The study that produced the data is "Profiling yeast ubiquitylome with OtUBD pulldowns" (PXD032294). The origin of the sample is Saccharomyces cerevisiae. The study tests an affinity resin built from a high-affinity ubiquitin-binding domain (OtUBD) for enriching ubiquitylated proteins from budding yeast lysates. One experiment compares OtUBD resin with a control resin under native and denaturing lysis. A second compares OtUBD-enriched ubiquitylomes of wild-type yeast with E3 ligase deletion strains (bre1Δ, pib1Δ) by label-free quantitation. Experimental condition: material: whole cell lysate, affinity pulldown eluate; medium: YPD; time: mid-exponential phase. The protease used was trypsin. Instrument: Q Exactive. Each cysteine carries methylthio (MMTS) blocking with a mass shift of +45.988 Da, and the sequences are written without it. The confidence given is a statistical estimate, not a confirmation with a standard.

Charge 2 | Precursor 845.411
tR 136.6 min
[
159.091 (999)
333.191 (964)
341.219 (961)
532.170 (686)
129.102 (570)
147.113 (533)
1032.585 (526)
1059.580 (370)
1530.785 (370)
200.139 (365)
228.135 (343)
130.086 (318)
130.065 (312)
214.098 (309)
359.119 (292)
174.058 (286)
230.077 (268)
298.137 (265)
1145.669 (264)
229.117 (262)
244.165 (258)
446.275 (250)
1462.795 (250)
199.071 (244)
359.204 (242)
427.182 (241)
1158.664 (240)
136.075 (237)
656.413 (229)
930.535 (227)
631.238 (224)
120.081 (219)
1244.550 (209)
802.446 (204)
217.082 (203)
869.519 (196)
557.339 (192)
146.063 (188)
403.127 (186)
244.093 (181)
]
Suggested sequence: (ac)-MDNEVEKNIEIWK (confidence 0.99)
PTMs: acetylation on the N-terminus; Formula: C74H116N18O25S; Intensity explained: 58%; Backbone bonds with an ion: 9 of 12; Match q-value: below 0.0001; From protein: Eukaryotic peptide chain release factor subunit 1 (SUP45, P12385); Location: 1-13; Organism: Saccharomyces cerevisiae
Labelled peaks:
m/z 147.113: y1
m/z 333.191: y2
m/z 446.275: y3
m/z 802.446: y6
m/z 930.535: y7
m/z 1059.580: y8
m/z 174.058: b1
m/z 403.127: b3
m/z 532.170: b4
m/z 631.238: b5
m/z 1244.550: b10
m/z 129.102: y1-H2O
m/z 130.086: y1-NH3
m/z 146.063: a1
m/z 200.139: NI-CO internal
m/z 228.135: NI internal
m/z 229.117: EV internal
m/z 230.077: DN internal
m/z 244.093: NE internal
m/z 359.119: DNE internal
m/z 159.091: Imm-W